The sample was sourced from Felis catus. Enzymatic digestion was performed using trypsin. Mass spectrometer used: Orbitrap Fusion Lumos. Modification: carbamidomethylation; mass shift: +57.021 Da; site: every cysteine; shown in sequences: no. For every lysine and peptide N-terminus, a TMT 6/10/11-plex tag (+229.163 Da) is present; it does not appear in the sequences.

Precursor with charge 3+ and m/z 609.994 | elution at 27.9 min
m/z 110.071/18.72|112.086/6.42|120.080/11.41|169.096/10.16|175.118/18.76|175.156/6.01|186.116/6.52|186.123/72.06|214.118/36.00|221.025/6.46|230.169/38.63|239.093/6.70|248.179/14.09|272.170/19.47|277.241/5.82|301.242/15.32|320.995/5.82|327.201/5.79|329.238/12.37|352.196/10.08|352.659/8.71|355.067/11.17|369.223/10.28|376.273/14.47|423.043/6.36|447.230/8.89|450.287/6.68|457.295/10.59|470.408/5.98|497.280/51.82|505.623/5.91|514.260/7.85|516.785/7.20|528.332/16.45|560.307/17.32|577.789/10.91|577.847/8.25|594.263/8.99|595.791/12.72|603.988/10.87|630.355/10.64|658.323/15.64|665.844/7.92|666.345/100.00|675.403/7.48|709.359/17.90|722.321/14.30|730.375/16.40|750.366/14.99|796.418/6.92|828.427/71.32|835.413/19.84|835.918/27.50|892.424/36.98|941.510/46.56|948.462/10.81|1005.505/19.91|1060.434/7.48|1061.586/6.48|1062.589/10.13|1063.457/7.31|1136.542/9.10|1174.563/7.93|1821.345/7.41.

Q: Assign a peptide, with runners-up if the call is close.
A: VQAFSGSGRPDQPPR [very high, 99%]

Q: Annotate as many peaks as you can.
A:
175.118  y1 +R
272.170  y2 +P
369.223  y3 +P
497.280  y4 +Q
709.359  y6 +PD
750.366  y14(2+)
329.238  b1 +V
457.295  b2 +Q
528.332  b3 +A
675.403  b4 +F
560.307  b9(2+)
666.345  b11(2+) +PD
730.375  b12(2+) +Q
352.196  y3-NH3
1136.542  y11-NH3
301.242  a1
603.988  p-H2O(3+)
112.086  imm R-NH3
120.080  imm F
230.169  intact tag

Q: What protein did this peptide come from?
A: Glycosylated lysosomal membrane protein (GLMP, A0ABI7XEX1), residues 127 to 141.

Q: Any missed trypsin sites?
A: No, none.

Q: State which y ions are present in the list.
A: y1, y2, y3, y4, y6 and y14.